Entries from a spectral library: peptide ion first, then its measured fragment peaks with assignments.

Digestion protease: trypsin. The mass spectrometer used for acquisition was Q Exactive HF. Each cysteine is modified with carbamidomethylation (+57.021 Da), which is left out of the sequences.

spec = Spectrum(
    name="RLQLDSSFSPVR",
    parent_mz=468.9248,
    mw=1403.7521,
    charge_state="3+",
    mz_array=[116.071,120.081,120.086,129.102,136.076,147.113,158.093,169.133,173.117,175.119,184.073,186.124,191.118,197.128,199.180,201.123,207.113,215.139,215.161,220.117,227.175,229.119,229.639,235.107,243.134,251.078,260.197,270.192,278.058,279.073,283.144,287.063,297.084,305.161,322.186,354.213,371.240,398.251,417.245,440.267,451.229,458.271,483.339,511.334,544.236,580.271,601.364,605.339,617.380,618.383,626.362,657.315,692.370,693.354,695.386,710.337,716.448,765.405,772.431,779.406,780.404,782.415,800.426,837.433],
    intensity_array=[5,100,5,16,23,13,5,5,5,48,4,18,13,12,18,5,18,15,16,5,14,5,6,11,12,5,6,13,5,21,5,10,5,6,5,5,59,38,22,5,5,65,6,14,16,11,17,40,6,13,37,6,13,13,11,11,5,4,12,10,11,25,24,17],
    ann=["","F immonium","","","","","y(1)-NH3","int. PV-CO","","y(1)","","y(3)^2+","b(3)-NH3^2+","int. PV","","int. LD-CO","int. SF-CO","","","","","int. LD","y(4)^2+","int. SF","","","","b(2)","","","","","","","","y(3)-NH3","y(3)","b(3)","","","","y(4)","a(4)","b(4)","","","","y(5)","","","b(5)","","y(6)","","b(6)-H2O","","","","a(7)","y(7)","","b(7)-H2O","b(7)",""]
)
How sure: 99%

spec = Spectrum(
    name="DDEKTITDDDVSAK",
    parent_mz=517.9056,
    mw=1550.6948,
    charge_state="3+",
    mz_array=[101.071,116.071,129.102,130.086,143.081,147.113,159.076,161.092,171.076,175.119,183.113,185.055,185.128,187.144,189.087,200.139,201.123,203.066,213.051,215.139,217.082,218.150,231.061,234.145,240.134,258.144,288.202,299.134,305.181,317.146,328.666,337.671,341.182,346.087,359.191,360.103,386.239,404.249,415.241,426.270,436.238,444.281,447.134,470.187,488.197,527.207,549.325,553.224,571.235,589.245,620.360,634.303,652.324,684.318,702.327,719.428,731.317,749.329,830.459,832.368,847.483,850.376,963.456,1064.509],
    intensity_array=[13,8,78,15,8,40,7,13,23,10,7,76,9,10,23,9,9,57,8,9,25,29,64,9,35,16,10,11,100,7,10,13,10,21,14,13,7,56,15,8,17,9,11,12,24,11,9,25,39,48,32,75,8,26,14,24,11,94,8,12,11,63,11,16],
    ann=["","","y(1)-H2O","y(1)-NH3","","y(1)","int. SA","","","","","","","int. TI-CO","int. TD-CO","y(2)-H2O","y(2)-NH3","a(2)","b(2)-H2O","int. TI","int. TD","y(2)","b(2)","","int. EK-H2O","int. EK","","","y(3)","","","","int. EKT-H2O","int. DDD","int. EKT","b(3)","y(4)-H2O","y(4)","","","","int. KTIT","int. TDDD","b(4)-H2O","b(4)","","","","b(5)-H2O","b(5)","","y(6)","y(12)-H2O^2+","b(6)-H2O","b(6)","","y(7)-H2O","y(7)","","y(8)-H2O","","y(8)","y(9)","y(10)"]
)
How sure: 99%